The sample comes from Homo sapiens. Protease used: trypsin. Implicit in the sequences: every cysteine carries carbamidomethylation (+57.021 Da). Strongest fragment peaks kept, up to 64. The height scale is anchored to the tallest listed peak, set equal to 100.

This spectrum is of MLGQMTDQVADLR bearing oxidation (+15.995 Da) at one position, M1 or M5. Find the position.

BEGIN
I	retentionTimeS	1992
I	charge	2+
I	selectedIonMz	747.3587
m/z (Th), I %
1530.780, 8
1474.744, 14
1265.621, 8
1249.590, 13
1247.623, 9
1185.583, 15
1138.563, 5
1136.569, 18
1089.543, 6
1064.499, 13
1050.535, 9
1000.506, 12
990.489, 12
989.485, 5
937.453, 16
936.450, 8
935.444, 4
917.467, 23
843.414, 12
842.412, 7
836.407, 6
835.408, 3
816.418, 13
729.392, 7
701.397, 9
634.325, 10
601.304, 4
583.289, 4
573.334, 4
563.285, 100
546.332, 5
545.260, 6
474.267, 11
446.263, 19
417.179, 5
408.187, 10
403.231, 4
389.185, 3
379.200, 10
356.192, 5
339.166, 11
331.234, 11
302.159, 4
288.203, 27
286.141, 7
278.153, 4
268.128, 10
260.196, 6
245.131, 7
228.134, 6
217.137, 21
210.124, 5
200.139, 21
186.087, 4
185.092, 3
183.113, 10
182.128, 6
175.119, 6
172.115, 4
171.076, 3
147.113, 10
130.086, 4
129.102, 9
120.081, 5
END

Site assignment: M5 (MLGQM[Oxidation]TDQVADLR). M5 fits b2 at 245.131, y9 at 1064.499 and y11 at 1249.590; the alternative, M1, fails to.

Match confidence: very strong, 99%
Marked peaks:
y1 175.119
a2 217.137
b2 245.131
internal VAD 286.141
y2 288.203
b3 302.159
y3 403.231
y4 474.267
y5 573.334
y6 701.397
y7 816.418
y8 917.467
y9-CH4SO 1000.506
y9 1064.499
y11-CH4SO 1185.583
y11 1249.590